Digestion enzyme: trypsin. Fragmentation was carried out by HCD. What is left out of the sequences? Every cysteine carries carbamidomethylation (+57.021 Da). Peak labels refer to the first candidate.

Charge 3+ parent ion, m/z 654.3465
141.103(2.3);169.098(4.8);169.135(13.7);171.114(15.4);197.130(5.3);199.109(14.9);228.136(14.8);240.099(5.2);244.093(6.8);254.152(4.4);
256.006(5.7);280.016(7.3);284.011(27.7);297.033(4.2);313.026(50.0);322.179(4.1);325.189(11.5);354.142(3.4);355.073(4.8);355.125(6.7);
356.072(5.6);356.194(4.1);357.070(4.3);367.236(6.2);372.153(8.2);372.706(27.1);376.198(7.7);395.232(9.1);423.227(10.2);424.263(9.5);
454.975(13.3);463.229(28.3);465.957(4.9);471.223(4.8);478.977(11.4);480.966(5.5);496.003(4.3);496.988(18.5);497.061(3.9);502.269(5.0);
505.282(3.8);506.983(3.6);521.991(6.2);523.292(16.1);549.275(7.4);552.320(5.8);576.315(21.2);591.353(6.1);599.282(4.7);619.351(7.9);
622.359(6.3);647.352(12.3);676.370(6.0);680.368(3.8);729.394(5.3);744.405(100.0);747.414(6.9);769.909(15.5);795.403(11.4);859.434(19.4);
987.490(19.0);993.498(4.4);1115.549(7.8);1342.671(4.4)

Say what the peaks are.
376.20  y3 +SNR
463.23  y4 +S
576.32  y5 +L
647.35  y6 +A
744.41  y7 +P
372.71  y7^2
859.43  y8 +D
987.49  y9 +Q
1115.55  y10 +Q
1342.67  y13 +GAV
769.91  y15^2 +PV
322.18  b3 +(pyro)-QLP
423.23  b4 +T
619.35  b6 +PV
676.37  b7 +G
747.41  b8 +A
549.28  y10-H2O^2
502.27  b5-H2O
729.39  b8-H2O
197.13  a2
395.23  a4
591.35  a6
141.10  int PA-CO
169.10  int PA
171.11  int AV
199.11  int PT
228.14  int VQ
244.09  int QD
254.15  int PVG
325.19  int PVGA
356.19  int VQQ
372.15  int QQD
471.22  int VQQD
523.29  int PTPVGA
552.32  int PVGAVQ

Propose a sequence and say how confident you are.
(pyro)-QLPTPVGAVQQDPALSSNR (0.99)

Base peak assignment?
m/z 744.405, ion y7, the last 7 residues (PALSSNR), charge 1+.

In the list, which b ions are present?
b3, b4, b6, b7 and b8.

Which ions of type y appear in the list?
y3, y4, y5, y6, y7, y8, y9, y10, y13 and y15.

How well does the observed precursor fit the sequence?
Error in ppm: +8.3 (calculated m/z 654.3411).